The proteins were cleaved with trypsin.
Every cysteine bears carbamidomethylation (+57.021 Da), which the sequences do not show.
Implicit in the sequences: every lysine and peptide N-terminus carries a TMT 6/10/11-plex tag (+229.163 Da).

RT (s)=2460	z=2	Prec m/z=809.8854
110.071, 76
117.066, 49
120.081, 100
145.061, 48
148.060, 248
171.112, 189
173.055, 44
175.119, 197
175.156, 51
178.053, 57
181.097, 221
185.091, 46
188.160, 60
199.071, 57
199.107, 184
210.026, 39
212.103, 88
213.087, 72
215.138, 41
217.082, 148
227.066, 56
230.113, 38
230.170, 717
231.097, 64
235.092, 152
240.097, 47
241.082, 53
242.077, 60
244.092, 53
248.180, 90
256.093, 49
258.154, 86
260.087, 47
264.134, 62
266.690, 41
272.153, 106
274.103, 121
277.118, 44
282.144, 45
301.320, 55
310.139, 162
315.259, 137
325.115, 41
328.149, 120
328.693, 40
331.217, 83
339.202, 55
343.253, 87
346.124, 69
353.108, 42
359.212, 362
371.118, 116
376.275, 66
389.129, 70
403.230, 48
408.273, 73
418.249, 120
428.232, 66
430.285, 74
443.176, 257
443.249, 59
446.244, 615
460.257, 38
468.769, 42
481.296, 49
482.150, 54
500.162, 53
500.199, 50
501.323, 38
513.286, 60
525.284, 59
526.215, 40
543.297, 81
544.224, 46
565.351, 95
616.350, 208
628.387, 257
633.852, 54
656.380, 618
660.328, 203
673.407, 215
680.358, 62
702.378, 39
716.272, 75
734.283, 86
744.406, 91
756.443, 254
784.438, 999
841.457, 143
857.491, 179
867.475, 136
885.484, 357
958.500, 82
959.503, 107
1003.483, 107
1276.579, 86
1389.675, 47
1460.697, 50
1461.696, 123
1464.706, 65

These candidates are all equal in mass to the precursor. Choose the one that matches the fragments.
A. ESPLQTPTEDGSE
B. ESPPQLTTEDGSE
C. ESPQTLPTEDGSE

Candidate A.

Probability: 99%
Marked peaks:
148.060	y1
235.092	y2
734.283	y7
359.212	b1
446.244	b2
543.297	b3
656.380	b4
784.438	b5
885.484	b6
217.082	y2-H2O
274.103	y3-H2O
389.129	y4-H2O
716.272	y7-H2O
428.232	b2-H2O
525.284	b3-H2O
867.475	b6-H2O
331.217	a1
418.249	a2
628.387	a4
756.443	a5
857.491	a6
242.077	internal DGS-H2O
260.087	internal DGS
310.139	internal PTE-H2O
328.149	internal PTE
339.202	internal PLQ
346.124	internal TED
443.176	internal PTED
500.199	internal PTEDG
230.170	cleaved tag